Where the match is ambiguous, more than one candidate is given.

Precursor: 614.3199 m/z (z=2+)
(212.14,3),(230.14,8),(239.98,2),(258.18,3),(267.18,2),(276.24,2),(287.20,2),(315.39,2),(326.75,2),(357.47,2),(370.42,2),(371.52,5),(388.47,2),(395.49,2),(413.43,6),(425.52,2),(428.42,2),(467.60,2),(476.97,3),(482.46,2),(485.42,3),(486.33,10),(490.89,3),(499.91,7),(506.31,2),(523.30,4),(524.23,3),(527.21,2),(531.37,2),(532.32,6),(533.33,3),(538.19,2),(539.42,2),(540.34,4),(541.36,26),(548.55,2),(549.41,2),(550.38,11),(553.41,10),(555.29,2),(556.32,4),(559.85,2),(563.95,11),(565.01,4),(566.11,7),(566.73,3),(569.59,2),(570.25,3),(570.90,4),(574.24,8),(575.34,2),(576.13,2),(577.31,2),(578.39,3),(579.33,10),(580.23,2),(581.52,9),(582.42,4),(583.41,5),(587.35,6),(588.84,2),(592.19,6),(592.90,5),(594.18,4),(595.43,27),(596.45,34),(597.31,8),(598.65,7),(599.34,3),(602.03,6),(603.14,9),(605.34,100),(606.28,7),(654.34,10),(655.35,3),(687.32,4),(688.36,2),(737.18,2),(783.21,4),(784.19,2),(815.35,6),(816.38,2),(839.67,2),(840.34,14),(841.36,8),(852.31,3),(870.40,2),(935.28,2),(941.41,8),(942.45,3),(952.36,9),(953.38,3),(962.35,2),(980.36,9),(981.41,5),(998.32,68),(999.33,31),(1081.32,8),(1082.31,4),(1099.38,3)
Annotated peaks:
ion	m/z
b2-H2O	212.14
b2	230.14
y2-H2O	258.18
y2	276.24
y4-H2O	523.30
y4 or b10++	541.36
y10++	563.95
b6	574.24
b6 isotope	575.34
p-H2O++	605.34
y5	654.34
y5 isotope	655.35
b7	687.32
b7 isotope	688.36
b8	815.35
b8 isotope	816.38
y7	840.34
y7 isotope	841.36
y8	941.41
y8 isotope	942.45
b9	952.36
b9 isotope	953.38
y9-H2O	980.36
y9	998.32
y9 isotope	999.33
Candidate sequences:
* TKGTGEIQHEK, confident
Formula: C51H86N16O19
Backbone bonds with an ion: 8 of 10
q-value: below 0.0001
Protein: Protein turtle (BEMITA_LOCUS5826, A0A9P0A902)
Species: Bemisia tabaci
Observed mass: 1226.625 Da
Residues whose order the peaks leave open: G5-E6, E10-K11

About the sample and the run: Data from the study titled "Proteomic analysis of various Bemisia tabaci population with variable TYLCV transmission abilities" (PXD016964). Sampled organism(s): Bemisia tabaci. Recorded for this sample: material: whole adult insects; medium: cotton seedlings. For digestion, trypsin was used. Source instrument: LTQ Orbitrap Velos. The fragment scans are low resolution (about ±0.5 m/z).